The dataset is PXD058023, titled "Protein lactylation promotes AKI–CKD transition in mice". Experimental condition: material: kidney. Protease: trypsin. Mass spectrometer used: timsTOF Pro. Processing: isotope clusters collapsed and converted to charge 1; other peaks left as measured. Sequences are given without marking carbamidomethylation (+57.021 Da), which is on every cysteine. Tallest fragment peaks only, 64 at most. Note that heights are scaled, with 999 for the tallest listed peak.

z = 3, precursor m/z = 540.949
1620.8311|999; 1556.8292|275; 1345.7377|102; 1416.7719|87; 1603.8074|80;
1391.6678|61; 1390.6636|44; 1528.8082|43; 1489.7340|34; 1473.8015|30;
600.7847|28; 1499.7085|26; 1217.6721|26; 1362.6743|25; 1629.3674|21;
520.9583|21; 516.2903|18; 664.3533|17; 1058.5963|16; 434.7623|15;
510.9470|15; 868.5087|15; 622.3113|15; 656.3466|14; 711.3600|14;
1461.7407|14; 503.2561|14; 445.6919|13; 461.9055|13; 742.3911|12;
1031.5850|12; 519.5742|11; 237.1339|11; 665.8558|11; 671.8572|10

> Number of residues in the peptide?
It contains 14 residues.

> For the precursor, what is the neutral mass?
The calculation (m/z − 1.00728) × 3 returns 1619.825 Da.

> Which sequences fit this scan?
M[+15.9949]GAQSVYHLHIHVL 0.99

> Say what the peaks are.
434.7623: y7++
445.6919: b8++
516.2903: y8++
868.5087: y7
1031.5850: y8
1217.6721: y10
1345.7377: y11
1362.6743: a12
1390.6636: b12
1391.6678: b12 iso1
1416.7719: y12
1461.7407: a13
1473.8015: y13
1489.7340: b13
1620.8311: parent

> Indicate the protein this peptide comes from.
Adenosine 5'-monophosphoramidase HINT2 (Hint2, Q9D0S9), residues 140 to 153.

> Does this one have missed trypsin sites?
No, none.